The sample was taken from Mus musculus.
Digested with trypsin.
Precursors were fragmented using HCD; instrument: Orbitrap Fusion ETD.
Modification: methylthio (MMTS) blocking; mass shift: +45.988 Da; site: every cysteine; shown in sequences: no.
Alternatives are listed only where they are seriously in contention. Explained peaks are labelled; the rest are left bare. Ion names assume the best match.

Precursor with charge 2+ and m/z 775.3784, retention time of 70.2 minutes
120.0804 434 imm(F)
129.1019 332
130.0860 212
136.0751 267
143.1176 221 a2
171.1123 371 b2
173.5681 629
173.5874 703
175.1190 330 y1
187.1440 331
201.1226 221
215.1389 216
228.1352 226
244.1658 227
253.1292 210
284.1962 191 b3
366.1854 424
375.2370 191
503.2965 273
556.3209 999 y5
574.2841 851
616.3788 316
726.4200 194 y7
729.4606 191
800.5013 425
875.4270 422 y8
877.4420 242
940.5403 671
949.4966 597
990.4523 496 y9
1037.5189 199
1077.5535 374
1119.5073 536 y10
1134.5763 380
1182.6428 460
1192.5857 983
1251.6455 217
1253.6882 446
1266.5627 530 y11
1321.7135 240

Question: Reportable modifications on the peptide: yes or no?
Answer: Modifications to report: none.

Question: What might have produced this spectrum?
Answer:
#1 AVIFEDCAVPVANR | 99%
Likely co-fragmented peptide: GDSVDQCALIQSIR, charge 2, m/z 775.87; its peaks: y3 375.2370, y4 503.2965, y5 616.3788, y6 729.4606, y7 800.5013, y8 949.4966, y9 1077.5535, y10 1192.5857